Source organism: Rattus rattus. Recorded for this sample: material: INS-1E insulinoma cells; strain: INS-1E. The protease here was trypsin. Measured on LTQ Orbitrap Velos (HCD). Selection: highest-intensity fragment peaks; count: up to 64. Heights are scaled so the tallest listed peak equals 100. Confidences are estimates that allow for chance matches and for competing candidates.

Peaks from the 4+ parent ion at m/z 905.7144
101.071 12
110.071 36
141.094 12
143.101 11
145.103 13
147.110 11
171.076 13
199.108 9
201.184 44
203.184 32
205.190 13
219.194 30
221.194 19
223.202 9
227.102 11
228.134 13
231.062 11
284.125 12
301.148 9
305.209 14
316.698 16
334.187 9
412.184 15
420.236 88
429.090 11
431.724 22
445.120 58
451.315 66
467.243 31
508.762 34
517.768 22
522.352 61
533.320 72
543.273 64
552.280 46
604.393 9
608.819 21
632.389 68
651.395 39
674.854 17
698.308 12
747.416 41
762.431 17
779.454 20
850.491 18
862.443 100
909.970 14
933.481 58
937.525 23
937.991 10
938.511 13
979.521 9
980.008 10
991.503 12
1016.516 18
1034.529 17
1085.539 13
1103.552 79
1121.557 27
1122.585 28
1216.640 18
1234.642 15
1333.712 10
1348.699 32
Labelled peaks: 101.071: imm Q | 110.071: imm H | 199.108: internal PE-CO | 227.102: internal PE | 228.134: internal VQ | 231.062: internal DD | 284.125: internal PEG | 305.209: cleaved tag | 412.184: internal PEGQ | 420.236: b1 | 451.315: y1 | 522.352: y2 | 533.320: b2 | 604.393: a3 | 632.389: b3 | 651.395: y3 | 674.854: y10++ | 747.416: b4 | 762.431: y4-NH3 | 779.454: y4 | 850.491: y5 | 862.443: b5 | 933.481: b6 | 937.525: y6 | 937.991: b14++ | 1016.516: b7-H2O | 1034.529: b7 | 1103.552: b8-H2O | 1121.557: b8 | 1216.640: b9-H2O | 1234.642: b9 | 1333.712: b10 | 1348.699: y10
ID: [iTRAQ8plex]-DLVDDATSLVQLYHM[Oxidation]LHPEGQSAQEAK[iTRAQ8plex] - 0.99
Modified residues: an iTRAQ 8-plex tag on the N-terminus, oxidation on M15 and an iTRAQ 8-plex tag on K27 | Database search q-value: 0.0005